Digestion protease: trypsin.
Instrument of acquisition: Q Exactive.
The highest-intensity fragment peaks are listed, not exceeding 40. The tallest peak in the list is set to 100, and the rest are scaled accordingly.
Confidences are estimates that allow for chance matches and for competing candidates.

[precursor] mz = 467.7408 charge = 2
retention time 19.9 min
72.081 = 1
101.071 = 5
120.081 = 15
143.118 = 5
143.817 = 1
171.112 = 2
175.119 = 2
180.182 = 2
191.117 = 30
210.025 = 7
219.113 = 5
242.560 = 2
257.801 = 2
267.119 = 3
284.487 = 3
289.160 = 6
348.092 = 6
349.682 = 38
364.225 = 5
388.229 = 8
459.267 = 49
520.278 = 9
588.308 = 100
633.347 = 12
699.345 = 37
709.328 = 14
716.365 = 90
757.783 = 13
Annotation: 72.08 -> immonium V, 101.07 -> immonium Q, 120.08 -> immonium F, 143.12 -> int. AV-CO, 171.11 -> int. AV, 175.12 -> y1, 191.12 -> a2, 219.11 -> b2, 289.16 -> y2, 349.68 -> y6-H2O^2, 388.23 -> y3, 459.27 -> y4, 588.31 -> y5, 699.35 -> y6-NH3, 716.37 -> y6
Top candidate: AFQEAVNR, 99%
Mods: none; Chemical formula: C40H63N13O13; Monoisotopic mass: 933.4668 Da; Precursor error: +0.2 ppm; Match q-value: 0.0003; Neutral mass: 933.467 Da